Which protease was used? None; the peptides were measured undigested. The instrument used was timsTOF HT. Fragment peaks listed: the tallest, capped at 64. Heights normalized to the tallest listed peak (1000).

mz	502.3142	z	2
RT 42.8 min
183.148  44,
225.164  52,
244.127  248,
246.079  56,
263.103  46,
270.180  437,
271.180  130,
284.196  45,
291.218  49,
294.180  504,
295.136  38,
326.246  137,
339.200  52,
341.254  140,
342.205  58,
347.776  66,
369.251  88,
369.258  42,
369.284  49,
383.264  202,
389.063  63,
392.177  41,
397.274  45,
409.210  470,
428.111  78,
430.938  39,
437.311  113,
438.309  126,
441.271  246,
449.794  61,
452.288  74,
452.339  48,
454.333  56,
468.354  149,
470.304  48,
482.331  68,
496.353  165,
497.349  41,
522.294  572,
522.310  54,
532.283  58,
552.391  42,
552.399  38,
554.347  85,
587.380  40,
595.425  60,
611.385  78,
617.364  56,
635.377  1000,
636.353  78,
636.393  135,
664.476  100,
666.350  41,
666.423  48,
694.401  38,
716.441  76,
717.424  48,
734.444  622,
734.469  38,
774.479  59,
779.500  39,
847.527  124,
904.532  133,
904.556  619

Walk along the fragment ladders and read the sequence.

The precursor's neutral mass is 1002.614 Da, given m/z 502.3142 and charge 2+.

y fragments, read from the C-terminus, starting with one water and one proton (19.018):
y2 294.180: +275.162 = perhaps F + K (order unknown)
y3 409.210: +115.030 = D
y4 522.294: +113.084 = L/I
y5 635.377: +113.083 = L/I
y6 734.444: +99.067 = V
y7 847.527: +113.083 = L/I
y8 904.556: +57.029 = G
Mass difference, last y ion to MH+: 99.07 = V

b series read N-terminus first; origin at a proton (1.007):
b ion 270.180: +269.173 = perhaps L/I + R (order unknown)
b ion 369.251: +99.071 = V
b ion 482.331: +113.080 = L/I
b ion 595.425: +113.094 = L/I
The gap from the last b ion to the whole peptide (MH+, less water) is 390.19, which corresponds to a stretch that the mass alone does not identify

The steps fix VGLVLLD{275.162}, where a mass stands for residues that they leave open. Mass does not tell L from I, so L stands for either.

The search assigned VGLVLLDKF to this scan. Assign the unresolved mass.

The gap of 275.162 is KF, calculated 275.163.
Its calculated mass is 1002.611 Da, and the precursor gives 1002.614.

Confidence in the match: 99%
Annotation: 270.180 b3, 294.180 y2, 326.246 internal LVL, 341.254 a4, 342.205 internal LLD, 369.251 b4, 383.264 internal GLVL, 392.177 y3-17, 409.210 y3, 441.271 internal VLLD, 482.331 b5, 522.294 y4, 595.425 b6, 617.364 y5-18, 635.377 y5, 716.441 y6-18, 717.424 y6-17, 734.444 y6, 847.527 y7, 904.556 y8